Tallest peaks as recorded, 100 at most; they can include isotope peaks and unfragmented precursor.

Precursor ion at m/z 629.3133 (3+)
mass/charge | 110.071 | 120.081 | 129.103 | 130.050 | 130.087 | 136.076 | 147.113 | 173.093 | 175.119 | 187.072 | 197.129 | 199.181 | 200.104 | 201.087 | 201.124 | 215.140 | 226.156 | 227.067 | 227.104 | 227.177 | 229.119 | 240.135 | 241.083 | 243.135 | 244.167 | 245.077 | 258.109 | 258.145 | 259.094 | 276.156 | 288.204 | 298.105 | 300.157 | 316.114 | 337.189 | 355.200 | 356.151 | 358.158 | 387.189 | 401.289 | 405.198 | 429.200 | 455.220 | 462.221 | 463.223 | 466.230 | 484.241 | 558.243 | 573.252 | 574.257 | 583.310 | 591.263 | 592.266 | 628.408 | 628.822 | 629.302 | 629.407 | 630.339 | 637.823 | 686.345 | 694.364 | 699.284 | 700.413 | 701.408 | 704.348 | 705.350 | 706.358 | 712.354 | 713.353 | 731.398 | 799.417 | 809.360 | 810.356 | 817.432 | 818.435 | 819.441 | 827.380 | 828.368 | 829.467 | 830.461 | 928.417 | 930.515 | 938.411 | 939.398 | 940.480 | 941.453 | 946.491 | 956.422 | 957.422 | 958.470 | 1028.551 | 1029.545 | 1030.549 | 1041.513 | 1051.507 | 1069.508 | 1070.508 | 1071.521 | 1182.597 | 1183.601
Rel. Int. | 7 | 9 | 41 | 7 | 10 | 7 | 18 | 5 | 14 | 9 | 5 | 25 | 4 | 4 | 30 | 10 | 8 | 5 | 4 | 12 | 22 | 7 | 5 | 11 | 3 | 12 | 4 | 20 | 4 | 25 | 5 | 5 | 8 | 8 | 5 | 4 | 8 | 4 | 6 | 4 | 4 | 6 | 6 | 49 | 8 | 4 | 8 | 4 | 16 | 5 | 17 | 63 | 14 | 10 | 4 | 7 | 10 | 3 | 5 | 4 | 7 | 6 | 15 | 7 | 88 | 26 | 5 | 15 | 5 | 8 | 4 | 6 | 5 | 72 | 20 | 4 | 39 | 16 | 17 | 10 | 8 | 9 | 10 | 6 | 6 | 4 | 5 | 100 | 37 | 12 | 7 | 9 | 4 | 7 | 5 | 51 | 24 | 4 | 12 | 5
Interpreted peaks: 147.113 [y1+ +K]; 276.156 [y2+ +E]; 405.198 [y3+ +E]; 462.221 [y4+ +G]; 591.263 [y5+ +E]; 704.348 [y6+ +L]; 817.432 [y7+ +L]; 930.515 [y8+ +I]; 226.156 [b2+ +KP]; 355.200 [b3+ +E]; 484.241 [b4+ +E]; 583.310 [b5+ +V]; 712.354 [b6+ +E]; 827.380 [b7+ +D]; 956.422 [b8+ +E]; 1069.508 [b9+ +I]; 1182.597 [b10+ +L]; 129.103 [y1-H2O+]; 130.087 [y1-NH3+]; 258.145 [y2-H2O+]; 387.189 [y3-H2O+]; 573.252 [y5-H2O+]; 799.417 [y7-H2O+]; 337.189 [b3-H2O+]; 466.230 [b4-H2O+]; 938.411 [b8-H2O+]; 939.398 [b8-NH3+]; 1041.513 [a9+]; 187.072 [internal EG]; 199.181 [internal IL-CO]; 201.124 [internal EV-CO]; 215.140 [internal EI-CO]; 227.067 [internal ED-H2O]; 227.104 [internal PE]; 227.177 [internal IL]; 229.119 [internal EV]; 241.083 [internal EE-H2O]; 243.135 [internal EI]; 245.077 [internal ED]; 259.094 [internal EE]; 298.105 [internal EGE-H2O]; 300.157 [internal LEG]; 316.114 [internal EGE]; 429.200 [internal LEGE]; 699.284 [internal PEEVED]; 463.223 [y4+ isotope]; 574.257 [y5-H2O+ isotope]; 592.266 [y5+ isotope]; 705.350 [y6+ isotope]; 706.358 [y6+ 2nd isotope]; 713.353 [b6+ isotope]; 818.435 [y7+ isotope]; 819.441 [y7+ 2nd isotope]; 957.422 [b8+ isotope]; 1070.508 [b9+ isotope]; 1183.601 [b10+ isotope]
Hits:
  KPEEVEDEILLEGEEK, firm, 99%
Calculated monoisotopic mass: 1884.9204 Da
Mass error: -1.2 ppm
Bonds covered: 14 of 15
Residues whose order the peaks leave open: K1-P2

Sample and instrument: Proteins were proteolysed with trypsin. Fragmentation by HCD.